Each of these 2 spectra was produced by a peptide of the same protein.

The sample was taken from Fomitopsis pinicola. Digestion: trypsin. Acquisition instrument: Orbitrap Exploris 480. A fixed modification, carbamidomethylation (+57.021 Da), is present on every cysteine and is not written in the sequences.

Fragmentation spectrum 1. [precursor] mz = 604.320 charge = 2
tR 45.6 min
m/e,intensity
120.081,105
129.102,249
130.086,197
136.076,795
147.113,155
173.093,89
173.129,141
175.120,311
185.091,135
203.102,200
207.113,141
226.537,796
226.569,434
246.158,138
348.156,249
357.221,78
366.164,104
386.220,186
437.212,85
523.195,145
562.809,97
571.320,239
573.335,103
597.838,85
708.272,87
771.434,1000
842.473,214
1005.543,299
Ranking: {"TTYAPTAVLDR": "secure"}
Fragment annotation:
175.120 y1
573.335 y5
771.434 y7
386.220 y7^2+
842.473 y8
1005.543 y9
203.102 b2
366.164 b3
185.091 b2-H2O
348.156 b3-H2O
173.093 internal TA
136.076 Y immonium

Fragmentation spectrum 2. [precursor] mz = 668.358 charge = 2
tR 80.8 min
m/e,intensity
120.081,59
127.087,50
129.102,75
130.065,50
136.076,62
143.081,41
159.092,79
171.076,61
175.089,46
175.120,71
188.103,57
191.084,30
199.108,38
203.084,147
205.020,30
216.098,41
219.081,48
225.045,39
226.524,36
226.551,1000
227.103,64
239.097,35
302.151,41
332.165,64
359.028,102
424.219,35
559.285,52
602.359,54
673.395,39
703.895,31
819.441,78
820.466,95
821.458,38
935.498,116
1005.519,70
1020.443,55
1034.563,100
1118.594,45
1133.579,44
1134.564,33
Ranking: {"AMVVDFAGLASVR": "secure"}
Fragment annotation:
175.120 y1
602.359 y6
673.395 y7
820.466 y8
935.498 y9
1034.563 y10
203.084 b2
302.151 b3
175.089 a2
120.081 F immonium

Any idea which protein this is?
Methyltransferase domain-containing protein (FOMPIDRAFT_1025528, S8FBW1, Fomitopsis schrenkii).

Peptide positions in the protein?
TTYAPTAVLDR (40-50), AMVVDFAGLASVR (239-251).

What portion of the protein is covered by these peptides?
Of 371 residues, they cover 24 (6%).